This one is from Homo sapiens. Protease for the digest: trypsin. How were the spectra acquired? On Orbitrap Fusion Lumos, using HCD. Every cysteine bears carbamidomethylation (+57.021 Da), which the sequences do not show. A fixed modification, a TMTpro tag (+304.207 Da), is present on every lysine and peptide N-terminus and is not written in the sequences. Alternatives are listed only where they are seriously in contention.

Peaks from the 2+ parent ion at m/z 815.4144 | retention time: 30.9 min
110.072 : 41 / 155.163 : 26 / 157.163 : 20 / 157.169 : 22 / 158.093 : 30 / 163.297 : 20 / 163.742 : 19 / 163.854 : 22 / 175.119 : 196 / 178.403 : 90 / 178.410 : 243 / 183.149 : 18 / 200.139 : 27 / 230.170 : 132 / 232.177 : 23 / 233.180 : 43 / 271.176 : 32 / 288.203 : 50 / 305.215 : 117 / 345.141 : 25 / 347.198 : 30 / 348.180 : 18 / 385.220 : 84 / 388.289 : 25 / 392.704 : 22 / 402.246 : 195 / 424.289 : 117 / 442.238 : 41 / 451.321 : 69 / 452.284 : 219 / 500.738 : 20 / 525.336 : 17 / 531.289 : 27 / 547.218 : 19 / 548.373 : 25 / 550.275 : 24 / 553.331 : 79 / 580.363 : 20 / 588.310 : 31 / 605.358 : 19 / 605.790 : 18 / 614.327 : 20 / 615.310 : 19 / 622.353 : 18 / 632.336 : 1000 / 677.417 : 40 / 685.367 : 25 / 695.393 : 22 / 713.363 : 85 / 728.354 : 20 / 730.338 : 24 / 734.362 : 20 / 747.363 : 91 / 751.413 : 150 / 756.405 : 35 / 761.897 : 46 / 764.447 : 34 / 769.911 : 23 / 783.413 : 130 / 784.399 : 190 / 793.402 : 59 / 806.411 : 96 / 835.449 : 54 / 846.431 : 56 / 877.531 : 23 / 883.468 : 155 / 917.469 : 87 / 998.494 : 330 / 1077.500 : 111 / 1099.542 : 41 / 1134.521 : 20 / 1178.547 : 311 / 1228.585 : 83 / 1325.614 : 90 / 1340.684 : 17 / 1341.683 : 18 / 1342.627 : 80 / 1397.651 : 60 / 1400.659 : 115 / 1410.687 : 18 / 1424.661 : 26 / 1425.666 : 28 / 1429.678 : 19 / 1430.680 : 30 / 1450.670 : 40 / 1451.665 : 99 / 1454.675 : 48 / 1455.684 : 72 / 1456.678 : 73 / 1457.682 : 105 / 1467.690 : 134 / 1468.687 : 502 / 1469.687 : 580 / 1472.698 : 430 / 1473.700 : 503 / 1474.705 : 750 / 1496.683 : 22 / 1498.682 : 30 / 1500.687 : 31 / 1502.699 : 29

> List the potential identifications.
FTCAVDTENIR 99%

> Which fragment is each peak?
y5	632.336
b6	998.494
y10	1178.547
b1	452.284
y1	175.119
y3	402.246
b4	784.399
b5	883.468
tag ion	305.215
a1	424.289
y9	1077.500
prec-H2O 2+	806.411
y6	747.363
y8	917.469
b3	713.363
y3-NH3	385.220
b8	1228.585
b9	1342.627
b2	553.331
y7	846.431
y2	288.203
b7	1099.542
a4	756.405
y2-NH3	271.176
y1-NH3	158.093
y4	531.289
int. TEN	345.141
a3	685.367
y6-NH3	730.338
y5-H2O	614.327
y5-NH3	615.310
a2	525.336

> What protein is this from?
Guanine nucleotide-binding protein G(s) subunit alpha isoforms short (GNAS, P63092), residues 363 to 373 (other genes whose proteins hold it: 1).

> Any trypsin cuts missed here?
None.

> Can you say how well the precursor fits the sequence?
The expected m/z is 815.4149, making the error -0.6 ppm.